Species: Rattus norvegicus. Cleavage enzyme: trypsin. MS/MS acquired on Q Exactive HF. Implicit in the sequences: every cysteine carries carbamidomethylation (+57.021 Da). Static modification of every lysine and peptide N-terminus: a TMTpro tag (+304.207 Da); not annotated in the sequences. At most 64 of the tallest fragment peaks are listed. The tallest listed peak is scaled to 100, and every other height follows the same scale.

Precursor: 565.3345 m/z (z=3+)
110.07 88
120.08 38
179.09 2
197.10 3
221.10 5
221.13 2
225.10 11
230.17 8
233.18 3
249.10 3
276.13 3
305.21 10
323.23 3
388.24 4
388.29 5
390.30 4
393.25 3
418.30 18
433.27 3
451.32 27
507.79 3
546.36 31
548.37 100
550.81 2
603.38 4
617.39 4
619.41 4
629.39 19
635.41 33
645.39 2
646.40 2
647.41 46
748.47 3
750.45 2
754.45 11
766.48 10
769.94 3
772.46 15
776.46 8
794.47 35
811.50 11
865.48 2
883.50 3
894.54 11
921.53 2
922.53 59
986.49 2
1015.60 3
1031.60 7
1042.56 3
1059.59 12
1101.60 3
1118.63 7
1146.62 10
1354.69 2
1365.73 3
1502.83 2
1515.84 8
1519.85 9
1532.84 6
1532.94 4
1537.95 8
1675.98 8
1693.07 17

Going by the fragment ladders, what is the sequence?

The precursor ion at m/z 565.3345 carries charge 3+, so its neutral mass is 1692.982 Da.

The y series goes from the C-terminus, and its starting value is water plus a proton (19.018):
y1 451.32: +432.30 = K(+304.21)
y2 548.37: +97.05 = P
y3 635.41: +87.04 = S
y4 772.46: +137.05 = H
Step from the final y ion to the whole peptide (MH+): 921.53 = a gap, not read here

b series, reading in from the N-terminus, initial value a proton (1.007):
b1 418.30: +417.29 = L/I with the terminal +304.21
b2 546.36: +128.06 = Q
b3 647.41: +101.05 = T
b4 794.47: +147.06 = F
b5 922.53: +128.06 = Q
b6 1059.59: +137.06 = H
b7 1146.62: +87.03 = S
Between the last b ion and the whole peptide (MH+ - H2O): 529.36 = a gap (could be K(+304.21) + P, in either order)

Peptide: LQTFQHSPK | calculated mass: 1692.981 Da. The mass differences alone cannot distinguish L from I.

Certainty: 0.99
Peak annotations: immonium H at 110.07, immonium F at 120.08, int(HS-CO) at 197.10, int(HS) at 225.10, int(FQ) at 276.13, cleaved tag at 305.21, a1 at 390.30, b1 at 418.30, y1 at 451.32, b2 at 546.36, y2 at 548.37, y3-H2O at 617.39, a3 at 619.41, b3-H2O at 629.39, y3 at 635.41, b3 at 647.41, y4-H2O at 754.45, a4 at 766.48, y4 at 772.46, b4-H2O at 776.46, b4 at 794.47, y5-NH3 at 883.50, a5 at 894.54, b5 at 922.53, a6 at 1031.60, b6-NH3 at 1042.56, b6 at 1059.59, a7 at 1118.63, b7 at 1146.62